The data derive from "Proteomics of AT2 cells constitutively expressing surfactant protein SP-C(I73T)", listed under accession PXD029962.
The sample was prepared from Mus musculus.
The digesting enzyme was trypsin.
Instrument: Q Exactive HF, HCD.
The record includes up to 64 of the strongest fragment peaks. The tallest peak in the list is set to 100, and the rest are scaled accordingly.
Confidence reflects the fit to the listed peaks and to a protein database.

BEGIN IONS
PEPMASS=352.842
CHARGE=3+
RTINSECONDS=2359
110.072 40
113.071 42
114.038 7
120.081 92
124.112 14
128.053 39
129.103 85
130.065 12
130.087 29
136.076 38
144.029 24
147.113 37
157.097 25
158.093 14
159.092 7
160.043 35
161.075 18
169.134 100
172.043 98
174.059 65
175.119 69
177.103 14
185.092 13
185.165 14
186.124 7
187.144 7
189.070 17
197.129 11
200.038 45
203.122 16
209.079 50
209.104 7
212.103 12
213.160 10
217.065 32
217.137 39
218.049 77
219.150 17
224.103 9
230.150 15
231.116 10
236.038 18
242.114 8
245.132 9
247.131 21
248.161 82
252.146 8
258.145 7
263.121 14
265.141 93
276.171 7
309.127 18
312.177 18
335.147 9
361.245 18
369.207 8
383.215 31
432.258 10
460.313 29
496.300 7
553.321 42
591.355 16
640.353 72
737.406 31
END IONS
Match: MGMPSGLAHR
Chance of being right: 99%
Modified residues: none; Elemental formula: C43H73N15O12S2; Monoisotopic mass: 1055.5005 Da; Bonds covered: 8 of 9; Neutral mass: 1055.504 Da
Peak labels:
640.35  y6
175.12  y1
553.32  y5
110.07  imm(H)
737.41  y7
383.22  y3
312.18  y2
161.08  a2
189.07  b2
158.09  y1-NH3
369.21  y7++
496.30  y4